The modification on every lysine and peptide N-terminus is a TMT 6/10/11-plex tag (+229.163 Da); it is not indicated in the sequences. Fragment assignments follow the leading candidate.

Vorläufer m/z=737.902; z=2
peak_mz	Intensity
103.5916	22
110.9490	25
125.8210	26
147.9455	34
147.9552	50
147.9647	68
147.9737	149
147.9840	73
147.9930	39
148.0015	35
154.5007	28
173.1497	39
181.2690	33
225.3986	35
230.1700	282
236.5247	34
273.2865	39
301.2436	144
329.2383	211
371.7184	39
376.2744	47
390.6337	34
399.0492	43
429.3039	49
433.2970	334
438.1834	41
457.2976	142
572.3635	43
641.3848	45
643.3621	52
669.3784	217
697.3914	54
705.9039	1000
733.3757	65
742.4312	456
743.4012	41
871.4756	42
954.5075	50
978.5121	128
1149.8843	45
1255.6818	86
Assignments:
705.9039 → precursor-CH4SO²⁺
742.4312 → y5
433.2970 → y2
230.1700 → cleaved tag
669.3784 → b4-CH4SO
329.2383 → b1
301.2436 → a1
457.2976 → b2
978.5121 → b7-CH4SO
733.3757 → b4
954.5075 → y7-CH4SO
429.3039 → a2
376.2744 → y1
871.4756 → y6
371.7184 → y5²⁺
Proposed peptide: VQM[+15.9949]EPPDGK
Estimated probability: 99%
Other contenders: nothing close
Mods: oxidation on M3; Explained intensity: 73%; Backbone bonds with an ion: 6 of 8

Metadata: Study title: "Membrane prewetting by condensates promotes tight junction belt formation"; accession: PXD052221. Species of origin: Canis lupus familiaris. Recorded for this sample: strain: MDCK-II. Enzyme: trypsin. Instrument of acquisition: Orbitrap Fusion Lumos.